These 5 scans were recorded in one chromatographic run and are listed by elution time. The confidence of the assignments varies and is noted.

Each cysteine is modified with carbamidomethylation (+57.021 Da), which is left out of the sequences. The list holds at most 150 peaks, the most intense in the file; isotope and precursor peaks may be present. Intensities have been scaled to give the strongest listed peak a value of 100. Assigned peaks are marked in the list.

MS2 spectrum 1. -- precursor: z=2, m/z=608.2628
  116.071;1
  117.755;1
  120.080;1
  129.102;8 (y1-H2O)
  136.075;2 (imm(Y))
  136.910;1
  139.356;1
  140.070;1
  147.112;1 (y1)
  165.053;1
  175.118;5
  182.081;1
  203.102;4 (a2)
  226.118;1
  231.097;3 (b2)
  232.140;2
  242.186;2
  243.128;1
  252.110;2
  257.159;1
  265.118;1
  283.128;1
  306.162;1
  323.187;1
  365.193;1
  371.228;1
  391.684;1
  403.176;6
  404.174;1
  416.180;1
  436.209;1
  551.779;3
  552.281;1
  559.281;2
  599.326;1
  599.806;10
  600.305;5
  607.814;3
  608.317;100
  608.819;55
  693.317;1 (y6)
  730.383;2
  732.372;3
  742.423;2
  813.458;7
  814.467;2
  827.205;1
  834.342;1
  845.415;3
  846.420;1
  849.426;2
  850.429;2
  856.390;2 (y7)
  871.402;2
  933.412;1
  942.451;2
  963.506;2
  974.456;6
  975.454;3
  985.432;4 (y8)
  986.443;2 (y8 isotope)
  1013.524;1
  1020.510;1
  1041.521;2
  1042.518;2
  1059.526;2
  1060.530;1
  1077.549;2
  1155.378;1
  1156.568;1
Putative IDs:
1. TEEYDTQAMK | 0.75
2. another sequence or form | 0.25

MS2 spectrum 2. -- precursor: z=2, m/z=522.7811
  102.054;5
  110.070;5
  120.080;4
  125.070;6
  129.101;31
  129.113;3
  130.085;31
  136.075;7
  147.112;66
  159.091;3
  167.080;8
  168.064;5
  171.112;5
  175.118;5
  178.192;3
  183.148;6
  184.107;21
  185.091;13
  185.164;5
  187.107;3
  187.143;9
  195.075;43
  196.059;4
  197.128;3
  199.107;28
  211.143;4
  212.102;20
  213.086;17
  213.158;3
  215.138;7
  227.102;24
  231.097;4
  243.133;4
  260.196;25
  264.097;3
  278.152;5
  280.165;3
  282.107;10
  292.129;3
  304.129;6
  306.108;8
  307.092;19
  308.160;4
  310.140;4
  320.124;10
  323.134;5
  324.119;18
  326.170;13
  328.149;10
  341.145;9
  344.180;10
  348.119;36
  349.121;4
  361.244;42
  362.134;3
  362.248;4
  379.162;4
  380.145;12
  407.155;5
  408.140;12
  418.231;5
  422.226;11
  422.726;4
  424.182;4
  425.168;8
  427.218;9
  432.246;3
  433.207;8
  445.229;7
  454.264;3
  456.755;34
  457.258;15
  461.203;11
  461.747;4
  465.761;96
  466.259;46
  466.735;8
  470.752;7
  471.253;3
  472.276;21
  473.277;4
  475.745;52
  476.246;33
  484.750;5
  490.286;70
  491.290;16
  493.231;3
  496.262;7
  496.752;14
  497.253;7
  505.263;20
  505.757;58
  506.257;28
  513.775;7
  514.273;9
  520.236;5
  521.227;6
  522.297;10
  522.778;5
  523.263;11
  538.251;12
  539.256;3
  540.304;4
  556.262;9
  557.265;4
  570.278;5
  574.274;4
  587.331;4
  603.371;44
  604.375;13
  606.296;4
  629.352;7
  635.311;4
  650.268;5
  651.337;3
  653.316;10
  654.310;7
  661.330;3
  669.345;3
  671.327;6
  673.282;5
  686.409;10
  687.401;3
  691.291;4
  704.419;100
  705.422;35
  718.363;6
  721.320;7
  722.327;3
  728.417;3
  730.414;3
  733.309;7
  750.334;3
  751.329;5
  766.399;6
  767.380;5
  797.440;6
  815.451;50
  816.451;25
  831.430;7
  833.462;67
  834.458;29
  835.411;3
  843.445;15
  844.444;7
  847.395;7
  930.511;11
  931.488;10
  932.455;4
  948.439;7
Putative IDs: no peptide assigned

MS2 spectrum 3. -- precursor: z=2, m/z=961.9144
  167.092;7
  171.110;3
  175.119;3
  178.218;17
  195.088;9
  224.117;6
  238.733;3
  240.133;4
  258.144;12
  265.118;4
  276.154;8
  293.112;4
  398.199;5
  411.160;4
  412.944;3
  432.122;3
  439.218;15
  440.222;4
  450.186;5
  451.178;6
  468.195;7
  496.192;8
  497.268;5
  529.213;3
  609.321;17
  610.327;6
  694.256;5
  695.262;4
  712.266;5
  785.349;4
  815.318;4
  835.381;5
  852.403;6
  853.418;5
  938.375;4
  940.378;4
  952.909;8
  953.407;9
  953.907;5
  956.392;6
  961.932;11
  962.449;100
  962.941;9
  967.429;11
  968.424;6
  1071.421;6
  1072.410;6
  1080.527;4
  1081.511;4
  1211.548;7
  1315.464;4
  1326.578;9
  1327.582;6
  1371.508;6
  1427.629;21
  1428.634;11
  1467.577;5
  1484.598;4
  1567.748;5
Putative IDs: unknown

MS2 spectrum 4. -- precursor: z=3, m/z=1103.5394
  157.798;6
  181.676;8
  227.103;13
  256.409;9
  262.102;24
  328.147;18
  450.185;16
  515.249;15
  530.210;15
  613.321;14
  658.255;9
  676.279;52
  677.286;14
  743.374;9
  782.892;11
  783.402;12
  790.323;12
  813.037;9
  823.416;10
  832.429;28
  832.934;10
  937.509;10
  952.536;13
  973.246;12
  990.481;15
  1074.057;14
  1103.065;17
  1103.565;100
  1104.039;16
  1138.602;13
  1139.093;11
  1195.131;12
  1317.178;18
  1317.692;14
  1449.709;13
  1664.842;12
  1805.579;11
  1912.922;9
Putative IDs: none found

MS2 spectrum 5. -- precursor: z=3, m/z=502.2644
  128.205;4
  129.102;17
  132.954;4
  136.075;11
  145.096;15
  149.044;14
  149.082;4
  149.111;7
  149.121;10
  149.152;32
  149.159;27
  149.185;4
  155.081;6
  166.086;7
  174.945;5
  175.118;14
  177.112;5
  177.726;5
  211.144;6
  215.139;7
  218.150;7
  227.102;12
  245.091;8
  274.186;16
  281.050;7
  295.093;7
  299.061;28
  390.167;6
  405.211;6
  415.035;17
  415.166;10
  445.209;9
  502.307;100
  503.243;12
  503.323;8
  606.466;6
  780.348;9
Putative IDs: unassigned

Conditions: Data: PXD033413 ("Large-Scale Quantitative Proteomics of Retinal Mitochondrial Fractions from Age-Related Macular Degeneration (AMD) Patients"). Sample from Homo sapiens. Experimental condition: material: retinal pigment epithelium, organelle-enriched fraction; clinical group: early AMD (Minnesota Grading System stage 2). Digestion of the proteins employed trypsin. What were the spectra measured on? Orbitrap Fusion Lumos.